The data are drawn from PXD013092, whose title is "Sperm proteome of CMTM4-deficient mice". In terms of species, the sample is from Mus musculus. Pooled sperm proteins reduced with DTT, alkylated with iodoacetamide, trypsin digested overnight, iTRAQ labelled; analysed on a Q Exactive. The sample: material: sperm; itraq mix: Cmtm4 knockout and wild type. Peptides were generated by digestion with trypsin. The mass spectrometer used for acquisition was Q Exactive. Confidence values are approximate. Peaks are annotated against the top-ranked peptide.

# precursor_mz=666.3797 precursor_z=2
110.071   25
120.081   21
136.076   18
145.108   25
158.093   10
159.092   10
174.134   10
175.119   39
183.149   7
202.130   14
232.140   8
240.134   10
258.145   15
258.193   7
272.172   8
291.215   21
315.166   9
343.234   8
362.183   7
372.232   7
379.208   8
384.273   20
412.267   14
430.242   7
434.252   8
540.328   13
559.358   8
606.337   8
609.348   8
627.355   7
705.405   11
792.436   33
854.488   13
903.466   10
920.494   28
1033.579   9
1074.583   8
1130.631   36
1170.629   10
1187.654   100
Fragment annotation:
175.12: y1 +R
232.14: y2 +G
379.21: y3 +F
606.34: y5 +QV
705.41: y6 +V
792.44: y7 +S
920.49: y8 +Q
1033.58: y9 +L
1130.63: y10 +P
202.13: b1 +(itraq4)-G
412.27: b3 +PL
540.33: b4 +Q
627.36: b5 +S
854.49: b7 +VQ
158.09: y1-NH3
362.18: y3-NH3
903.47: y8-NH3
609.35: b5-H2O
174.13: a1
384.27: a3
315.17: QSV internal
120.08: imm. F
145.11: cleaved tag
Candidate sequences:
1. (itraq4)-GPLQSVQVFGR | 0.99
PTMs: an iTRAQ 4-plex tag on the N-terminus | Elemental formula: C57[13C]3H98N17[15N]O16 | Theoretical neutral mass: 1330.7479 Da | Intensity explained: 56% | Bonds covered: 10 of 10 | Protein: Small ribosomal subunit protein uS9 (Rps16, P14131) | Location: 5-15 | Organism: Mus musculus | Observed mass: 1330.745 Da | Order taken from the database: none